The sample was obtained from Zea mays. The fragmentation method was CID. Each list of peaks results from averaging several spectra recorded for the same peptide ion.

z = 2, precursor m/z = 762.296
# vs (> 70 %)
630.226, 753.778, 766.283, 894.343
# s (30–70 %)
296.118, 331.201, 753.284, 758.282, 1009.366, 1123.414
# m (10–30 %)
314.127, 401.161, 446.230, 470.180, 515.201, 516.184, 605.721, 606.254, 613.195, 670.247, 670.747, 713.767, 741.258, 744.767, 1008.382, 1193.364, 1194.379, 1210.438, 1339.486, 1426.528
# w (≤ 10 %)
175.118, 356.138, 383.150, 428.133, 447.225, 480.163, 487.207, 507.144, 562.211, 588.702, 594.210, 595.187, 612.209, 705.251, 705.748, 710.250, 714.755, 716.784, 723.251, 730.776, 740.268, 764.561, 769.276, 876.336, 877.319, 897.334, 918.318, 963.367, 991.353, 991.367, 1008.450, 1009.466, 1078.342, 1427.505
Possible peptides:
1. PSESNN[Deamidated]QC[Carbamidomethyl]C[Carbamidomethyl]DGVR - 85%
2. PSESN[Deamidated]NQC[Carbamidomethyl]C[Carbamidomethyl]DGVR - 15%
Elemental formula: C56H90N20O26S2
Calculated mass: 1522.5777 Da
Intensity explained: 82%
Bond coverage: 11 of 12
Residues whose order the peaks leave open: G11-V12
Peak labels, taking the likeliest candidate: 175.118 (y1), 296.118 (b3-H2O), 314.127 (b3), 331.201 (y3), 383.150 (b4-H2O), 401.161 (b4), 446.230 (y4), 487.207 (a5), 515.201 (b5), 562.211 (y9 2+), 605.721 (y10 2+), 606.254 (y5), 612.209 (b6-H2O), 613.195 (b6-NH3), 630.226 (b6), 670.247 (y11 2+), 705.251 (y12-NH3 2+), 705.748 (y12-NH3 2+ M+1), 713.767 (y12 2+), 740.268 (b7-H2O), 741.258 (b7-NH3), 753.284 (p-H2O 2+), 753.778 (p-NH3 2+), 758.282 (b7), 766.283 (y6), 876.336 (y7-H2O), 877.319 (y7-NH3), 894.343 (y7), 918.318 (b8), 991.367 (y8-H2O), 1009.366 (y8), 1078.342 (b9), 1123.414 (y9), 1193.364 (b10), 1194.379 (b10 M+1), 1210.438 (y10), 1339.486 (y11), 1426.528 (y12)